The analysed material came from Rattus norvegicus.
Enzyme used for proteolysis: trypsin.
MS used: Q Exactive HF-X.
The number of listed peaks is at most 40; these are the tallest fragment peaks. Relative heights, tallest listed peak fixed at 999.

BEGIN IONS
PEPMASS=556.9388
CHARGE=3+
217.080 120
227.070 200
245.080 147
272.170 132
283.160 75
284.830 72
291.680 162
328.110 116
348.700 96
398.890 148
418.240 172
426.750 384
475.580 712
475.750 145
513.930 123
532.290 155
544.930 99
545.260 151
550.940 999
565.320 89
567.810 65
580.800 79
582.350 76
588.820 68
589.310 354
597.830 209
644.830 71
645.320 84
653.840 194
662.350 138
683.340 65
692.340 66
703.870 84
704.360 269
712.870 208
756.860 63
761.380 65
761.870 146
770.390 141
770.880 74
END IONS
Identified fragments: 272.17 (y2 +PR), 582.35 (y5 +PGR), 291.68 (y5++), 348.70 (y6++ +N), 426.75 (y7++ +R), 597.83 (y10++ +NLD), 662.35 (y11++ +E), 712.87 (y12++ +T), 770.39 (y13++ +D), 513.93 (y13+++), 245.08 (b2 +ED), 565.32 (y5-NH3), 283.16 (y5-NH3++), 418.24 (y7-NH3++), 475.75 (y8-NH3++), 532.29 (y9-NH3++), 588.82 (y10-H2O++), 589.31 (y10-NH3++), 653.84 (y11-NH3++), 703.87 (y12-H2O++), 704.36 (y12-NH3++), 761.38 (y13-H2O++), 761.87 (y13-NH3++), 227.07 (b2-H2O), 328.11 (b3-H2O), 217.08 (a2), 550.94 (p-H2O+++)
Match: EDTENLDRNPGRPR (confidence 0.99)
Share of listed intensity explained: 74%
Cleavages seen: 8 of 13
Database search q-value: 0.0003
Protein: Glycine N-acyltransferase-like protein (Glyatl1, B1H250)
Order taken from the database: N5-D7, P10-R12, P13-R14